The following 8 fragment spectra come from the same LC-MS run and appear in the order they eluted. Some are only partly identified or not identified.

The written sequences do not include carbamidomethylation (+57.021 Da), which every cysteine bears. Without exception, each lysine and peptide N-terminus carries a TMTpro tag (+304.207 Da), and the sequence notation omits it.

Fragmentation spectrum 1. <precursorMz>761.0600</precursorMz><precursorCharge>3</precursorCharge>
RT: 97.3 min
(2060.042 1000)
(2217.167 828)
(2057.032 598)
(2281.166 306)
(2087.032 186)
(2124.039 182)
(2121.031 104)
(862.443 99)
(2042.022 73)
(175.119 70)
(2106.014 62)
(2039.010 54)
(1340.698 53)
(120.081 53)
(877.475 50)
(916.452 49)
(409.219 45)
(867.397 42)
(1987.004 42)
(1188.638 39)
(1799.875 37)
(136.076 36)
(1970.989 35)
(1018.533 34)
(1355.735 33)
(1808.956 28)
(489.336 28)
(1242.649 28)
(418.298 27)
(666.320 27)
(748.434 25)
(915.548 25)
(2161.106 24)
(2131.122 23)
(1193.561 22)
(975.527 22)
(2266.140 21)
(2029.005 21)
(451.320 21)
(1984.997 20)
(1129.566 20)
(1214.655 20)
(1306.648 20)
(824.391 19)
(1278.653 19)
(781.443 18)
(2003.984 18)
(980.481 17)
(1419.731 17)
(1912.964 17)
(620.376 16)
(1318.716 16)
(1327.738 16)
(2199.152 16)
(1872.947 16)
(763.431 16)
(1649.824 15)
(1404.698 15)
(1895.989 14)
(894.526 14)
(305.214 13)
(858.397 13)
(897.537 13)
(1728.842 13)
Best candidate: unidentified

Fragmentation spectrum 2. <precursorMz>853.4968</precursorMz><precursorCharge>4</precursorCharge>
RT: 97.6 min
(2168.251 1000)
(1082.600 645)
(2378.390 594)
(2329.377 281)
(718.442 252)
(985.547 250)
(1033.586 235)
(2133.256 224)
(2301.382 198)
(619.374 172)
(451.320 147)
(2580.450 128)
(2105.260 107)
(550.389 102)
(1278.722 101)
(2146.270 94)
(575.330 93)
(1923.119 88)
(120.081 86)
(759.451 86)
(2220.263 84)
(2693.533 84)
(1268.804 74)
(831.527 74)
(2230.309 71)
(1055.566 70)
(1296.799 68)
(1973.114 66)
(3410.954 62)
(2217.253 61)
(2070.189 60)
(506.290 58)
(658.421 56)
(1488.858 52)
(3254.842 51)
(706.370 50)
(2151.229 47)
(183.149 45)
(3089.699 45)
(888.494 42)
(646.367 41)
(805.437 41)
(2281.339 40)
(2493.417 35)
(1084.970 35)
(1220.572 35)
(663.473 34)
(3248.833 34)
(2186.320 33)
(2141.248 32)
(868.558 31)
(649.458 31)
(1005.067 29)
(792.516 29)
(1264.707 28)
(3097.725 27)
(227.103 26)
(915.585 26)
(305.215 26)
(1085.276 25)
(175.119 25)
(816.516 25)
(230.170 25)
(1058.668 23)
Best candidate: no reliable match

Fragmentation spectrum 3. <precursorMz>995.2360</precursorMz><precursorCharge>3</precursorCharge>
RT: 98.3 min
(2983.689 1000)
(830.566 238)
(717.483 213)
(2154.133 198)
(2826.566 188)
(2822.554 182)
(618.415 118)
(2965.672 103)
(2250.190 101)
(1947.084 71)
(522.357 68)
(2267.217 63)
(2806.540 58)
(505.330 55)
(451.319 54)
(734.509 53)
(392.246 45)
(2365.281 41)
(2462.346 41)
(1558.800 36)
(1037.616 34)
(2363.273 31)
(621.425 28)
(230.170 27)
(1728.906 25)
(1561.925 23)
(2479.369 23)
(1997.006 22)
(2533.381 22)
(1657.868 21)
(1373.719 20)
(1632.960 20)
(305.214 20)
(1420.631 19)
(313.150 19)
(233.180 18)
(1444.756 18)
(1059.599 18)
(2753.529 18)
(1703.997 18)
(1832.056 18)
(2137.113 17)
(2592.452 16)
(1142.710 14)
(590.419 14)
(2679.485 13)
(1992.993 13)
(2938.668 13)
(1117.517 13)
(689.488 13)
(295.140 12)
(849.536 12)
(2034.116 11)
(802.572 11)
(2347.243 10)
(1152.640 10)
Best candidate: no reliable match

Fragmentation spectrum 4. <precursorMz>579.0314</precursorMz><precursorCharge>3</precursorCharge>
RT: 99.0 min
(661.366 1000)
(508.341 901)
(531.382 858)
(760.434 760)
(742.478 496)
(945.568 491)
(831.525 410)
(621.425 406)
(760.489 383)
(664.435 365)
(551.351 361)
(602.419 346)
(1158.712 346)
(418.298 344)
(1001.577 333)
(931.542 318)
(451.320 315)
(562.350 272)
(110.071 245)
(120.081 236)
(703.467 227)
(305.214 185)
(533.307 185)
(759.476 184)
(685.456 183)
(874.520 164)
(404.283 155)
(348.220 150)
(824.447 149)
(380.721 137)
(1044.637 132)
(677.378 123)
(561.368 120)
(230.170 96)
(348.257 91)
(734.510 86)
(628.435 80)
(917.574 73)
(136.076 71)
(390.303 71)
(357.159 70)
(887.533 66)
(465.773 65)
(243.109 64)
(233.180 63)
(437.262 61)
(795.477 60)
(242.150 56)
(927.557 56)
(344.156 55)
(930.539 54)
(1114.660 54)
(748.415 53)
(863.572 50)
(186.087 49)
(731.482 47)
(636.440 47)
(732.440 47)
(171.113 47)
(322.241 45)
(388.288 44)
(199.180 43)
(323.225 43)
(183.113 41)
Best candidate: PMQVIGALIGK (confident)
Ions assigned:
(661.366 1000) <b3>
(508.341 901) <y2>
(531.382 858) <unknown>
(760.434 760) <b4>
(742.478 496) <unknown>
(945.568 491) <unknown>
(831.525 410) <unknown>
(621.425 406) <y3>
(760.489 383) <unknown>
(664.435 365) <unknown>
(551.351 361) <unknown>
(602.419 346) <unknown>
(1158.712 346) <unknown>
(418.298 344) <unknown>
(1001.577 333) <b7>
(931.542 318) <unknown>
(451.320 315) <y1>
(562.350 272) <unknown>
(110.071 245) <unknown>
(120.081 236) <unknown>
(703.467 227) <unknown>
(305.214 185) <whole tag>
(533.307 185) <b2>
(759.476 184) <unknown>
(685.456 183) <unknown>
(874.520 164) <unknown>
(404.283 155) <unknown>
(348.220 150) <unknown>
(824.447 149) <unknown>
(380.721 137) <unknown>
(1044.637 132) <unknown>
(677.378 123) <unknown>
(561.368 120) <unknown>
(230.170 96) <unknown>
(348.257 91) <unknown>
(734.510 86) <y4>
(628.435 80) <unknown>
(917.574 73) <unknown>
(136.076 71) <unknown>
(390.303 71) <unknown>
(357.159 70) <unknown>
(887.533 66) <unknown>
(465.773 65) <unknown>
(243.109 64) <unknown>
(233.180 63) <unknown>
(437.262 61) <unknown>
(795.477 60) <unknown>
(242.150 56) <IGA internal>
(927.557 56) <unknown>
(344.156 55) <unknown>
(930.539 54) <b6>
(1114.660 54) <b8>
(748.415 53) <unknown>
(863.572 50) <unknown>
(186.087 49) <unknown>
(731.482 47) <unknown>
(636.440 47) <unknown>
(732.440 47) <a4>
(171.113 47) <unknown>
(322.241 45) <unknown>
(388.288 44) <unknown>
(199.180 43) <unknown>
(323.225 43) <unknown>
(183.113 41) <unknown>

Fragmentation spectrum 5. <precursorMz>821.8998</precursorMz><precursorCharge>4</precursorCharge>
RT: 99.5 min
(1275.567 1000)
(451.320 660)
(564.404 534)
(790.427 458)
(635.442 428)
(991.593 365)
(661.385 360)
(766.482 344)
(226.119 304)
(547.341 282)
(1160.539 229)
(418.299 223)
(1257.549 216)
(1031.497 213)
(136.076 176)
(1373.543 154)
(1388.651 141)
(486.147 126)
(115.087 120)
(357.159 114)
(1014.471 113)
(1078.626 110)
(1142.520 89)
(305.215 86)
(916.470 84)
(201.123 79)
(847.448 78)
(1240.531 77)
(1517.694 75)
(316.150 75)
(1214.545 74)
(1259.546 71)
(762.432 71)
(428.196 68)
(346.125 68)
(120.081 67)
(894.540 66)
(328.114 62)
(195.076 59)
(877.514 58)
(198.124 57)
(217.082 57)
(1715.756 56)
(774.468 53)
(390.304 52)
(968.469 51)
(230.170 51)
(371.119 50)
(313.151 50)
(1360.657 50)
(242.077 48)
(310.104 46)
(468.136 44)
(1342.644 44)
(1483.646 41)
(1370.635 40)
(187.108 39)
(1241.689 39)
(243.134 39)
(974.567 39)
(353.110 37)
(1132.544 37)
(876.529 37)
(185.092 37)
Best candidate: LENEGS[Phospho]DEDIETDVLYSPQMALK (confident)
Ions assigned:
(1275.567 1000) <b9-98>
(451.320 660) <y1>
(564.404 534) <y2>
(790.427 458) <b4>
(635.442 428) <y3>
(991.593 365) <y6>
(661.385 360) <b3>
(766.482 344) <y4>
(226.119 304) <PQ internal>
(547.341 282) <b2>
(1160.539 229) <b8-98>
(418.299 223) <b1>
(1257.549 216) <unknown>
(1031.497 213) <b7-98>
(136.076 176) <imm. Y>
(1373.543 154) <b9>
(1388.651 141) <b10-98>
(486.147 126) <unknown>
(115.087 120) <unknown>
(357.159 114) <PQM internal>
(1014.471 113) <unknown>
(1078.626 110) <y7>
(1142.520 89) <unknown>
(305.215 86) <whole tag>
(916.470 84) <b6-98>
(201.123 79) <unknown>
(847.448 78) <b5>
(1240.531 77) <unknown>
(1517.694 75) <b11-98>
(316.150 75) <TDV internal>
(1214.545 74) <unknown>
(1259.546 71) <unknown>
(762.432 71) <a4>
(428.196 68) <PQMA internal>
(346.125 68) <ETD internal>
(120.081 67) <unknown>
(894.540 66) <y5>
(328.114 62) <ETD-18 internal>
(195.076 59) <unknown>
(877.514 58) <y5-17>
(198.124 57) <PQ-28 internal>
(217.082 57) <TD internal>
(1715.756 56) <unknown>
(774.468 53) <unknown>
(390.304 52) <a1>
(968.469 51) <unknown>
(230.170 51) <unknown>
(371.119 50) <unknown>
(313.151 50) <SPQ internal>
(1360.657 50) <unknown>
(242.077 48) <unknown>
(310.104 46) <unknown>
(468.136 44) <unknown>
(1342.644 44) <unknown>
(1483.646 41) <unknown>
(1370.635 40) <unknown>
(187.108 39) <unknown>
(1241.689 39) <y8>
(243.134 39) <IE internal>
(974.567 39) <y6-17>
(353.110 37) <unknown>
(1132.544 37) <unknown>
(876.529 37) <unknown>
(185.092 37) <SP internal>

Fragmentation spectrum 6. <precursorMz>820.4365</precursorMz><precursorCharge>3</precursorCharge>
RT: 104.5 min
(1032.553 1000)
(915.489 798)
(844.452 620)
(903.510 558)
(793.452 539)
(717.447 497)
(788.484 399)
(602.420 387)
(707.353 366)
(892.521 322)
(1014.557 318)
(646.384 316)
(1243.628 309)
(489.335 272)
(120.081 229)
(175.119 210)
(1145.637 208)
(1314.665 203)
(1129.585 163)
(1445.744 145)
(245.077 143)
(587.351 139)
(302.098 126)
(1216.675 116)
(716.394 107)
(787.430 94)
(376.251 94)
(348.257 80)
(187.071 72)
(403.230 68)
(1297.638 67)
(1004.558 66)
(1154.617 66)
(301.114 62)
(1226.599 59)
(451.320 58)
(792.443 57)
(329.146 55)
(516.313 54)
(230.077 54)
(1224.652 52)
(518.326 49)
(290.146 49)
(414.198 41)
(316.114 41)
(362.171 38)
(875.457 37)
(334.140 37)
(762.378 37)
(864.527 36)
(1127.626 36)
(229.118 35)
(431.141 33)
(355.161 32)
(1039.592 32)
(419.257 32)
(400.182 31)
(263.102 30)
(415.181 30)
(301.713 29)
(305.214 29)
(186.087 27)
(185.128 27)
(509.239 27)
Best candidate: ALIN[Deamidated]ADELANDVAGAEALLDR (confident)
Ions assigned:
(1032.553 1000) <b7>
(915.489 798) <y9>
(844.452 620) <y8>
(903.510 558) <b6>
(793.452 539) <unknown>
(717.447 497) <b4>
(788.484 399) <b5>
(602.420 387) <b3>
(707.353 366) <unknown>
(892.521 322) <unknown>
(1014.557 318) <y10>
(646.384 316) <unknown>
(1243.628 309) <y12>
(489.335 272) <b2>
(120.081 229) <unknown>
(175.119 210) <y1>
(1145.637 208) <b8>
(1314.665 203) <y13>
(1129.585 163) <y11>
(1445.744 145) <b11>
(245.077 143) <DE internal>
(587.351 139) <y5>
(302.098 126) <N[Deamidated]AD internal>
(1216.675 116) <b9>
(716.394 107) <y6>
(787.430 94) <y7>
(376.251 94) <b1>
(348.257 80) <a1>
(187.071 72) <N[Deamidated]A internal>
(403.230 68) <y3>
(1297.638 67) <y13-17>
(1004.558 66) <a7>
(1154.617 66) <unknown>
(301.114 62) <AND internal>
(1226.599 59) <y12-17>
(451.320 58) <unknown>
(792.443 57) <unknown>
(329.146 55) <NDV internal>
(516.313 54) <y4>
(230.077 54) <ND internal>
(1224.652 52) <unknown>
(518.326 49) <unknown>
(290.146 49) <y2>
(414.198 41) <LAND internal>
(316.114 41) <ADE internal>
(362.171 38) <unknown>
(875.457 37) <unknown>
(334.140 37) <unknown>
(762.378 37) <unknown>
(864.527 36) <unknown>
(1127.626 36) <b8-18>
(229.118 35) <IN[Deamidated] internal>
(431.141 33) <N[Deamidated]ADE internal>
(355.161 32) <unknown>
(1039.592 32) <unknown>
(419.257 32) <unknown>
(400.182 31) <ANDV internal>
(263.102 30) <unknown>
(415.181 30) <IN[Deamidated]AD internal>
(301.713 29) <unknown>
(305.214 29) <whole tag>
(186.087 27) <AN internal>
(185.128 27) <LA internal>
(509.239 27) <unknown>

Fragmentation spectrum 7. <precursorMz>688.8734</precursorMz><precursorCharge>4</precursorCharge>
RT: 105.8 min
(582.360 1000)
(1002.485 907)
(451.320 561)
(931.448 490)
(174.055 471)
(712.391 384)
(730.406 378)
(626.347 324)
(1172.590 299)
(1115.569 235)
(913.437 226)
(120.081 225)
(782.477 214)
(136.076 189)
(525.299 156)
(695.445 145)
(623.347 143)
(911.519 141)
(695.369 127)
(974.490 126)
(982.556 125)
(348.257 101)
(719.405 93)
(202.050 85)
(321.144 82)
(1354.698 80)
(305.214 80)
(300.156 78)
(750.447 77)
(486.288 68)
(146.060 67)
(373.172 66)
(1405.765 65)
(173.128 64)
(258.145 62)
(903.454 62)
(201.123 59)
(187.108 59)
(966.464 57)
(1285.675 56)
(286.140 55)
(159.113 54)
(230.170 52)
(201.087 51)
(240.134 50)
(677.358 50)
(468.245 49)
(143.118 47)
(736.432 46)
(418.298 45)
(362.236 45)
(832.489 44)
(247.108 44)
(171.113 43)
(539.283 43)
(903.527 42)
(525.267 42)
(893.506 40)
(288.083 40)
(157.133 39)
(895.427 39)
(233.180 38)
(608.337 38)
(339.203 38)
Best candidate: GYTSW[Dioxidation]AIGLSVADLAESIMK (probable)
Ions assigned:
(582.360 1000) <y2>
(1002.485 907) <b6>
(451.320 561) <y1>
(931.448 490) <b5>
(174.055 471) <unknown>
(712.391 384) <unknown>
(730.406 378) <unknown>
(626.347 324) <b3>
(1172.590 299) <b8>
(1115.569 235) <b7>
(913.437 226) <b5-18>
(120.081 225) <unknown>
(782.477 214) <y4>
(136.076 189) <imm. Y>
(525.299 156) <b2>
(695.445 145) <y3>
(623.347 143) <unknown>
(911.519 141) <y5>
(695.369 127) <b4-18>
(974.490 126) <a6>
(982.556 125) <y6>
(348.257 101) <unknown>
(719.405 93) <unknown>
(202.050 85) <unknown>
(321.144 82) <unknown>
(1354.698 80) <b10-18>
(305.214 80) <whole tag>
(300.156 78) <ADL internal>
(750.447 77) <unknown>
(486.288 68) <unknown>
(146.060 67) <unknown>
(373.172 66) <SVAD internal>
(1405.765 65) <unknown>
(173.128 64) <LS-28 internal>
(258.145 62) <GLS internal>
(903.454 62) <a5>
(201.123 59) <LS internal>
(187.108 59) <SV internal>
(966.464 57) <unknown>
(1285.675 56) <b9>
(286.140 55) <VAD internal>
(159.113 54) <SV-28 internal>
(230.170 52) <unknown>
(201.087 51) <AE internal>
(240.134 50) <GLS-18 internal>
(677.358 50) <unknown>
(468.245 49) <unknown>
(143.118 47) <IG-28 internal>
(736.432 46) <unknown>
(418.298 45) <unknown>
(362.236 45) <b1>
(832.489 44) <unknown>
(247.108 44) <unknown>
(171.113 43) <IG internal>
(539.283 43) <unknown>
(903.527 42) <unknown>
(525.267 42) <unknown>
(893.506 40) <y5-18>
(288.083 40) <unknown>
(157.133 39) <unknown>
(895.427 39) <unknown>
(233.180 38) <unknown>
(608.337 38) <b3-18>
(339.203 38) <unknown>

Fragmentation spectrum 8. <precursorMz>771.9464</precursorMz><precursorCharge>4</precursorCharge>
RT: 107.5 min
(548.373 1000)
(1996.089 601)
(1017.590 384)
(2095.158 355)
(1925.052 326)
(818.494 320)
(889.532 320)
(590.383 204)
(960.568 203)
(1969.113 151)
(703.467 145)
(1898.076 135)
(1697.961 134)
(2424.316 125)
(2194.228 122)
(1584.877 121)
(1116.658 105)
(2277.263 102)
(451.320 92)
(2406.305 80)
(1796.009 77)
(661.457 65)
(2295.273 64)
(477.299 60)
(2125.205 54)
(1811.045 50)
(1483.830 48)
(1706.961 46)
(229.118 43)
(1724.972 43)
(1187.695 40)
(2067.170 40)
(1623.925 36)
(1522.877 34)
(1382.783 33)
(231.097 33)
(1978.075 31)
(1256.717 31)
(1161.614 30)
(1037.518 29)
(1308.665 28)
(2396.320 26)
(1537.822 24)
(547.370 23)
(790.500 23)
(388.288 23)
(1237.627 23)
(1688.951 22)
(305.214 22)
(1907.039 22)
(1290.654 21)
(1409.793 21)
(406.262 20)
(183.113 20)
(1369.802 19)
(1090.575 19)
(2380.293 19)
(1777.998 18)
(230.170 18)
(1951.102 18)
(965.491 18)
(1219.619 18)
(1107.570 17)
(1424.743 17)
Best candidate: TALLDAAGVASLLTTAEAVVTEIPK and a sodium ion in place of a proton (+21.982 Da), position not fixed by the fragments (probable)
Ions assigned:
(548.373 1000) <y2>
(1996.089 601) <b18>
(1017.590 384) <b8>
(2095.158 355) <b19>
(1925.052 326) <b17>
(818.494 320) <b5>
(889.532 320) <b6>
(590.383 204) <b3>
(960.568 203) <b7>
(1969.113 151) <y16>
(703.467 145) <b4>
(1898.076 135) <y15>
(1697.961 134) <y13>
(2424.316 125) <b22>
(2194.228 122) <b20>
(1584.877 121) <y12>
(1116.658 105) <b9>
(2277.263 102) <b21-18>
(451.320 92) <y1>
(2406.305 80) <b22-18>
(1796.009 77) <unknown>
(661.457 65) <y3>
(2295.273 64) <b21>
(477.299 60) <b2>
(2125.205 54) <y18>
(1811.045 50) <y14>
(1483.830 48) <y11>
(1706.961 46) <unknown>
(229.118 43) <LD internal>
(1724.972 43) <unknown>
(1187.695 40) <b10>
(2067.170 40) <a19>
(1623.925 36) <unknown>
(1522.877 34) <unknown>
(1382.783 33) <y10>
(231.097 33) <TE internal>
(1978.075 31) <b18-18>
(1256.717 31) <b11-18>
(1161.614 30) <unknown>
(1037.518 29) <unknown>
(1308.665 28) <unknown>
(2396.320 26) <a22>
(1537.822 24) <unknown>
(547.370 23) <unknown>
(790.500 23) <y4>
(388.288 23) <unknown>
(1237.627 23) <unknown>
(1688.951 22) <unknown>
(305.214 22) <whole tag>
(1907.039 22) <b17-18>
(1290.654 21) <unknown>
(1409.793 21) <unknown>
(406.262 20) <b1>
(183.113 20) <unknown>
(1369.802 19) <b12-18>
(1090.575 19) <unknown>
(2380.293 19) <unknown>
(1777.998 18) <unknown>
(230.170 18) <unknown>
(1951.102 18) <y16-18>
(965.491 18) <unknown>
(1219.619 18) <unknown>
(1107.570 17) <unknown>
(1424.743 17) <unknown>

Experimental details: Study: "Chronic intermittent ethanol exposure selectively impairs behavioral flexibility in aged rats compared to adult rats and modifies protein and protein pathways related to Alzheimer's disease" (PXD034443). The analysed material came from Rattus norvegicus. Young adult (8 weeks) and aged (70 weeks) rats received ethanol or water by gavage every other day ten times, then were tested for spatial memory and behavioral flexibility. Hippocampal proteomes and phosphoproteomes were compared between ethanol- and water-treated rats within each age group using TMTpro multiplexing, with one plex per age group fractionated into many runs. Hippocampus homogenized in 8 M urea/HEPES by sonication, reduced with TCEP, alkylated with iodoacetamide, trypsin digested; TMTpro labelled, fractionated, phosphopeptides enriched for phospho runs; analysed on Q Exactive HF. The sample: material: hippocampus; time: aged (70 weeks old at start); tmt mix: ethanol gavage and water gavage rats; fraction: 14. Proteolysis: trypsin. Acquired on Q Exactive HF.